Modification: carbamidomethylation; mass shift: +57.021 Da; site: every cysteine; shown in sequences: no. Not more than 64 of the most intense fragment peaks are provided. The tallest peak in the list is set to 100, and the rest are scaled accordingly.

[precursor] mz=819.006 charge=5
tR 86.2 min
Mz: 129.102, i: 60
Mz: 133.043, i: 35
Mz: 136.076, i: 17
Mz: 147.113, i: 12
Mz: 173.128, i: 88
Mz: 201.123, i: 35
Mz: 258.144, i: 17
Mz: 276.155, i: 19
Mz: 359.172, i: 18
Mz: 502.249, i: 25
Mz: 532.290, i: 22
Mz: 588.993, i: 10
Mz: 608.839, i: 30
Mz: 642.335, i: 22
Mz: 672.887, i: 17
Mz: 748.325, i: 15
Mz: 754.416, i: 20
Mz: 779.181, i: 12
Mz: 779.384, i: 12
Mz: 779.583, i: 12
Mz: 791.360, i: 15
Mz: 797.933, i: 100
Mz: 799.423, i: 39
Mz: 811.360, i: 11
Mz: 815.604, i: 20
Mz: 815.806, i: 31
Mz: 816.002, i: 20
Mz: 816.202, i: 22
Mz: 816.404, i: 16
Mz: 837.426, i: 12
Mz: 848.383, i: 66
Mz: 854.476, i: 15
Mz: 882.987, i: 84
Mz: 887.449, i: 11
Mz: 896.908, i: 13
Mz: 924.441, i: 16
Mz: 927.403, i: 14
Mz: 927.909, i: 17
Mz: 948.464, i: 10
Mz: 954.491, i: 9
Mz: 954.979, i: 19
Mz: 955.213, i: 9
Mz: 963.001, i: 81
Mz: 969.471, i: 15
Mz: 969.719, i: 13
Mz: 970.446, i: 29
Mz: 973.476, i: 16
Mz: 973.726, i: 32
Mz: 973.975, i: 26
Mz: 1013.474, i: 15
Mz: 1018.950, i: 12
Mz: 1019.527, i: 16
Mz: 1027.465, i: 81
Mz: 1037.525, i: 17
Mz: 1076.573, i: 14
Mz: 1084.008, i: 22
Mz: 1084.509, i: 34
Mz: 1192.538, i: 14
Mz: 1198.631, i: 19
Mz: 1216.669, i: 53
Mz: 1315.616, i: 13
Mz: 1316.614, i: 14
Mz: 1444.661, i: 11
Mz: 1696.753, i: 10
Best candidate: SLTDEHQLLYDEHNPFNICGISYKPIYRGKPEEK
Confidence: 0.99
Mods: only the fixed ones | Chemical formula: C183H276N48O57S | Calculated monoisotopic mass: 4089.9895 Da | Matched intensity: 82% | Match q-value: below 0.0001 | Protein's organism: Trichoplusia ni | Stretches of unproven order: S1-L2, T3-Q7, Y10-D11, P25-K30, P31-E32
Fragment assignments:
Mz: 129.102, i: 60, label: y1-H2O
Mz: 133.043, i: 35, label: imm(C(cam))
Mz: 136.076, i: 17, label: imm(Y)
Mz: 147.113, i: 12, label: y1
Mz: 173.128, i: 88, label: a2
Mz: 201.123, i: 35, label: b2
Mz: 258.144, i: 17, label: y2-H2O
Mz: 276.155, i: 19, label: y2
Mz: 359.172, i: 18, label: int NPF
Mz: 502.249, i: 25, label: y4
Mz: 532.290, i: 22, label: y13+++
Mz: 588.993, i: 10, label: y15+++
Mz: 608.839, i: 30, label: y10++
Mz: 642.335, i: 22, label: y16+++
Mz: 672.887, i: 17, label: y11++
Mz: 748.325, i: 15, label: none
Mz: 754.416, i: 20, label: y12++
Mz: 779.181, i: 12, label: none
Mz: 779.384, i: 12, label: none
Mz: 779.583, i: 12, label: none
Mz: 791.360, i: 15, label: b13++
Mz: 797.933, i: 100, label: y13++
Mz: 799.423, i: 39, label: y20+++
Mz: 811.360, i: 11, label: b7
Mz: 815.604, i: 20, label: prec-NH3^5
Mz: 815.806, i: 31, label: prec-NH3^5 isotope
Mz: 816.002, i: 20, label: prec-NH3^5 2nd isotope
Mz: 816.202, i: 22, label: prec-NH3^5 3rd isotope
Mz: 816.404, i: 16, label: none
Mz: 837.426, i: 12, label: y21+++
Mz: 848.383, i: 66, label: b14++
Mz: 854.476, i: 15, label: y14++
Mz: 882.987, i: 84, label: y15++
Mz: 887.449, i: 11, label: none
Mz: 896.908, i: 13, label: b15++
Mz: 924.441, i: 16, label: b8
Mz: 927.403, i: 14, label: none
Mz: 927.909, i: 17, label: none
Mz: 948.464, i: 10, label: none
Mz: 954.491, i: 9, label: y16-NH3++
Mz: 954.979, i: 19, label: none
Mz: 955.213, i: 9, label: none
Mz: 963.001, i: 81, label: y16++
Mz: 969.471, i: 15, label: none
Mz: 969.719, i: 13, label: none
Mz: 970.446, i: 29, label: b16++
Mz: 973.476, i: 16, label: none
Mz: 973.726, i: 32, label: none
Mz: 973.975, i: 26, label: none
Mz: 1013.474, i: 15, label: none
Mz: 1018.950, i: 12, label: b17-NH3++
Mz: 1019.527, i: 16, label: none
Mz: 1027.465, i: 81, label: b17++
Mz: 1037.525, i: 17, label: b9
Mz: 1076.573, i: 14, label: y18++
Mz: 1084.008, i: 22, label: b18++
Mz: 1084.509, i: 34, label: b18++ isotope
Mz: 1192.538, i: 14, label: b20++
Mz: 1198.631, i: 19, label: y20++
Mz: 1216.669, i: 53, label: y10
Mz: 1315.616, i: 13, label: b11
Mz: 1316.614, i: 14, label: b11 isotope
Mz: 1444.661, i: 11, label: b12
Mz: 1696.753, i: 10, label: none

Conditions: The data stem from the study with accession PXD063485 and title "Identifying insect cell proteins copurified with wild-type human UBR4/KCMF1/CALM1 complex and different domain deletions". The specimen is from Trichoplusia ni. Sample details: strain: High Five cells; material: purified recombinant human UBR4/KCMF1/CALM1 complex with copurified insect proteins; extract: HisTrap affinity and size-exclusion purification. Cleaved with trypsin. Recorded with HCD fragmentation (instrument: Orbitrap Exploris 480).